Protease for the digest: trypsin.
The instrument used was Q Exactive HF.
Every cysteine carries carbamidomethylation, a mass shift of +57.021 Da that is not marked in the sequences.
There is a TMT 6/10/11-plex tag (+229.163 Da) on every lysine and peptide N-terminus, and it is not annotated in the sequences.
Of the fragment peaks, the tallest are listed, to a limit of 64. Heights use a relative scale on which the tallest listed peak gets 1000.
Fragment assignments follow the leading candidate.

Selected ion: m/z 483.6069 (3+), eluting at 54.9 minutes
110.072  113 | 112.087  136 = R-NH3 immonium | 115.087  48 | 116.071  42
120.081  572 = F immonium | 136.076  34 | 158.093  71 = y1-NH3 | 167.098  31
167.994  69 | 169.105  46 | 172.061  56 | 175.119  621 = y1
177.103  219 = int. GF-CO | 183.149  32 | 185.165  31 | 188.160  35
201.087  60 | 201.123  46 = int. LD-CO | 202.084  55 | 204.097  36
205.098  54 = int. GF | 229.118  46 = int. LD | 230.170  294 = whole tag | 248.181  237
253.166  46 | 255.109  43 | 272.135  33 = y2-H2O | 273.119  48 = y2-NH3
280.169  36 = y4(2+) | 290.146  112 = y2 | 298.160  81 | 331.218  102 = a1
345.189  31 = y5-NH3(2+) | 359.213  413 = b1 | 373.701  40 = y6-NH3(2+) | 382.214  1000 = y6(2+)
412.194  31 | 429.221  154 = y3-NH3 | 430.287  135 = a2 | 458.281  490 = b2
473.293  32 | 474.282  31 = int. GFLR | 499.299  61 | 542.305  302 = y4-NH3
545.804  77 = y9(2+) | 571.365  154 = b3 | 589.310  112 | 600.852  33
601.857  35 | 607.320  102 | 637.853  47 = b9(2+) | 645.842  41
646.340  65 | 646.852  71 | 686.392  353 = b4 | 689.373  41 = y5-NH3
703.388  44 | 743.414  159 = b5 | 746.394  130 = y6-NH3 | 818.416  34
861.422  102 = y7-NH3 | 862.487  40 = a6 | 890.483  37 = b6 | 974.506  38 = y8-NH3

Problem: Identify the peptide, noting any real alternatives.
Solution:
- EVLDGFLRDR, 99%

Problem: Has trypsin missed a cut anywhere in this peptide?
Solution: Missed cleavage count: 1; located after R8.

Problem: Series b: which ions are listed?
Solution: b1, b2, b3, b4, b5, b6 and b9.

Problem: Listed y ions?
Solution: y1, y2, y4, y6 and y9.

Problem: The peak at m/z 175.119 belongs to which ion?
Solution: The ion y1 accounts for m/z 175.119: the last residue (R), charge 1+.